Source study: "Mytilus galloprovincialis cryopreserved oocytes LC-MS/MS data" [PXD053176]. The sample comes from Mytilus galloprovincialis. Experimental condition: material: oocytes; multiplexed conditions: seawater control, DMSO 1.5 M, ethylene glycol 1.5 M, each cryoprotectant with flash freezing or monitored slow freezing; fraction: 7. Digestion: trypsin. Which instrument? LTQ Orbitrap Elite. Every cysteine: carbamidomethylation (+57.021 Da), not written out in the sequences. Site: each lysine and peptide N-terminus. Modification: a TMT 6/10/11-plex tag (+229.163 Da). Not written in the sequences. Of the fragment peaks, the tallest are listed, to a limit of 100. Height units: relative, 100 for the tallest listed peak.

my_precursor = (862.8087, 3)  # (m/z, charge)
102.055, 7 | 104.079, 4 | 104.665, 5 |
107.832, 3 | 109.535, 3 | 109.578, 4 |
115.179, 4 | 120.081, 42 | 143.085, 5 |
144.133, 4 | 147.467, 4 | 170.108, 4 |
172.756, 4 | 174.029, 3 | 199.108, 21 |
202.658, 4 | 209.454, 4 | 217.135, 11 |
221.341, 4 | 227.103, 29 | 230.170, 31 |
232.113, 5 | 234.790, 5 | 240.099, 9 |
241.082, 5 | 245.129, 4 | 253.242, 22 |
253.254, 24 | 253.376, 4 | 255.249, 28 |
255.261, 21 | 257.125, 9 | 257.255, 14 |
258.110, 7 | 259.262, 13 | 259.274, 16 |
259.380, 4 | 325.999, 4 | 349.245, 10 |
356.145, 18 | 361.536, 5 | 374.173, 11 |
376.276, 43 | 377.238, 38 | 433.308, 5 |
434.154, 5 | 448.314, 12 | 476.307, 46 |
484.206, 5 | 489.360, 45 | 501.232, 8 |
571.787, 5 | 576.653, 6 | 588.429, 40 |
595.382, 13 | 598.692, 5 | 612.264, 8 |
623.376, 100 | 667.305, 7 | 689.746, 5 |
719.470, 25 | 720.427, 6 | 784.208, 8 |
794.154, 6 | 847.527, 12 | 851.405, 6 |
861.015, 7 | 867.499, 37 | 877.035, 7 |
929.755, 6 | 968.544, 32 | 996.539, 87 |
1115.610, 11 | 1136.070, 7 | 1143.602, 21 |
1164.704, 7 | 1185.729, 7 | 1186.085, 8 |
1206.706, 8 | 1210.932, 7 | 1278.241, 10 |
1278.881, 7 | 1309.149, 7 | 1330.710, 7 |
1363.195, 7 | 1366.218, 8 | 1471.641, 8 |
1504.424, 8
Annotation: immonium E = 102.06; immonium F = 120.08; int(PE-CO) = 199.11; int(FP-CO) = 217.14; int(PE) = 227.10; tag ion = 230.17; int(EQ-H2O) = 240.10; int(FP) = 245.13; int(QQ) = 257.13; int(EQ) = 258.11; a(1)+ = 349.25; int(PEE) = 356.15; int(PFE) = 374.17; y(1)+ = 376.28; b(1)+ = 377.24; a(2)+ = 448.31; b(2)+ = 476.31; int(PEEQ) = 484.21; y(2)+ = 489.36; y(3)+ = 588.43; a(3)+ = 595.38; int(PEEQQ) = 612.26; b(3)+ = 623.38; y(4)+ = 719.47; b(4)+ = 720.43; y(5)+ = 847.53; b(5)+ = 867.50; a(6)+ = 968.54; b(6)+ = 996.54; a(7)+ = 1115.61; b(7)+ = 1143.60; y(9)+ = 1330.71
Rank 1: FVFPFEFIPEEQQMVIK
Confidence: 0.99
Modifications: only the fixed ones; Elemental formula: C120[13C]8H190N22[15N]2O30S; Theoretical neutral mass: 2585.4010 Da; Cleavages seen: 13 of 16; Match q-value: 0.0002; Protein: C2 domain-containing protein (MGAL_10B067015, A0A8B6FZ76); Position in protein: 1232-1248; Species: Mytilus galloprovincialis; Neutral mass: 2585.404 Da; Residues the ladder does not order: P9-Q12